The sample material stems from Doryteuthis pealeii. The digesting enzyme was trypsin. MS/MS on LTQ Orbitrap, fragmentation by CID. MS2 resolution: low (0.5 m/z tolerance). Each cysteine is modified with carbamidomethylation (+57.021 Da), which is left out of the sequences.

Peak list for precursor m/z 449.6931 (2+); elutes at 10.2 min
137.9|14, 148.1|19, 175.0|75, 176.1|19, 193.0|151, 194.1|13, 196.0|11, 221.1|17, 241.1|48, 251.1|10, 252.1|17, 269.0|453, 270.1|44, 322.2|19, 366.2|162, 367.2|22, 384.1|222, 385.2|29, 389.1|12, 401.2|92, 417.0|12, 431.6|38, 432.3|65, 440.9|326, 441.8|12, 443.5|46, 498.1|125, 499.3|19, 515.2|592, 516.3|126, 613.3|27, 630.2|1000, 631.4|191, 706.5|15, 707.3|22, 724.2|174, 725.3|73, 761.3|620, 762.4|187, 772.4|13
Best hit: HMDNPER (99%)
Calculated mass: 897.3763 Da
Precursor mass error: -5.2 ppm
Share of listed intensity explained: 89%
Cleavages seen: 5 of 6
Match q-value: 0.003
Measured neutral mass: 897.372 Da
Fragment matches:
137.9|14 none, 148.1|19 none, 175.0|75 y(1), 176.1|19 none, 193.0|151 none, 194.1|13 none, 196.0|11 none, 221.1|17 none, 241.1|48 a(2), 251.1|10 none, 252.1|17 none, 269.0|453 b(2), 270.1|44 none, 322.2|19 none, 366.2|162 b(3)-H2O, 367.2|22 b(3)-H2O isotope, 384.1|222 b(3), 385.2|29 b(3) isotope, 389.1|12 none, 401.2|92 y(3), 417.0|12 none, 431.6|38 none, 432.3|65 none, 440.9|326 parent-H2O 2+, 441.8|12 none, 443.5|46 none, 498.1|125 b(4), 499.3|19 b(4) isotope, 515.2|592 y(4), 516.3|126 y(4) isotope, 613.3|27 y(5)-NH3, 630.2|1000 y(5), 631.4|191 y(5) isotope, 706.5|15 none, 707.3|22 b(6)-NH3, 724.2|174 b(6), 725.3|73 b(6) isotope, 761.3|620 y(6), 762.4|187 y(6) isotope, 772.4|13 none